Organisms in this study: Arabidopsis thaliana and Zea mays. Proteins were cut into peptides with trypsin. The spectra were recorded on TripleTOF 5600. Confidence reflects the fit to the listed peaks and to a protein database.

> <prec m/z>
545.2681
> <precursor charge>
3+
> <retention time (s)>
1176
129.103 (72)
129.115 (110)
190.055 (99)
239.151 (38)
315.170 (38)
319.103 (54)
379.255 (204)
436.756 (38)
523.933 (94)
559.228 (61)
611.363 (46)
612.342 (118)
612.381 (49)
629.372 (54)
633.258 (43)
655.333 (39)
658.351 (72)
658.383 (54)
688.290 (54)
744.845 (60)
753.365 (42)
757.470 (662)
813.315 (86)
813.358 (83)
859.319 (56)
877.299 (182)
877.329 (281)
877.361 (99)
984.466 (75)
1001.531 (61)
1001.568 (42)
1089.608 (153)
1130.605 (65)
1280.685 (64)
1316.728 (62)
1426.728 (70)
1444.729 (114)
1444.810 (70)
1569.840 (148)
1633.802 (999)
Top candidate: [Acetyl]-M[Oxidation]EGKEEDVRLGANK
Probability: 99%
Precursor error: +2.9 ppm; Cleavages seen: 7 of 13; Precursor neutral mass: 1632.782 Da; Residues the ladder does not order: G3-K4, R9-K14
Annotated peaks: 129.103 (y1-H2O) | 129.115 (imm R) | 190.055 (b1) | 315.170 (y3-NH3) | 319.103 (b2) | 436.756 (y8++) | 523.933 (precursor-CH4SO+++) | 633.258 (b5) | 658.351 (y12++) | 658.383 (y6) | 757.470 (y7) | 859.319 (b7-H2O) | 877.329 (b7) | 1001.531 (y9) | 1130.605 (y10) | 1426.728 (y13-H2O) | 1444.729 (y13) | 1633.802 (precursor)